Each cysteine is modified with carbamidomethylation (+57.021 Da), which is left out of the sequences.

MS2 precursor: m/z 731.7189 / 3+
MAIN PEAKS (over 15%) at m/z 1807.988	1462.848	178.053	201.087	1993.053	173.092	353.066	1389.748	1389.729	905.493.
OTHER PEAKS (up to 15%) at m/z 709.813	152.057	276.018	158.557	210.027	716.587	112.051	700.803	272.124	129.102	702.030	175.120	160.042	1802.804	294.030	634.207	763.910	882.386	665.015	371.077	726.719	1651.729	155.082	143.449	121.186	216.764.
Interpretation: AEANPALHPGQSAAIYLKGER (90%)
PTMs: none | Chemical formula: C96H153N29O30 | Monoisotopic mass: 2192.1338 Da | Error: +0.5 ppm | Cleavages seen: 6 of 20 | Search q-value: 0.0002 | Order not shown by the fragments: A1-E2, P5-L7, P9-E20
Fragment ions: 175.12 y1, 1389.75 y13, 763.91 y14++, 1807.99 y17, 1993.05 y19, 201.09 b2, 272.12 b3, 173.09 a2, 155.08 internal PG

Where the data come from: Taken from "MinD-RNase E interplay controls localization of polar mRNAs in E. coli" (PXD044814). Taxon: Escherichia coli. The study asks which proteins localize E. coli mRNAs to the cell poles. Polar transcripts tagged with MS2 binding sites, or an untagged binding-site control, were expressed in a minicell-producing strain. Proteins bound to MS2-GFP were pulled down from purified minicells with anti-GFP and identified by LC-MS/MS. Experimental condition: strain: chi1488 (minicell-producing); material: minicells (cell poles); extract: anti-GFP pull-down of MS2-GFP-bound RNA, on-bead tryptic digest. Enzyme used for proteolysis: trypsin. The instrument was Q Exactive Plus. Processing: isotope clusters collapsed and converted to charge 1; other peaks left as measured.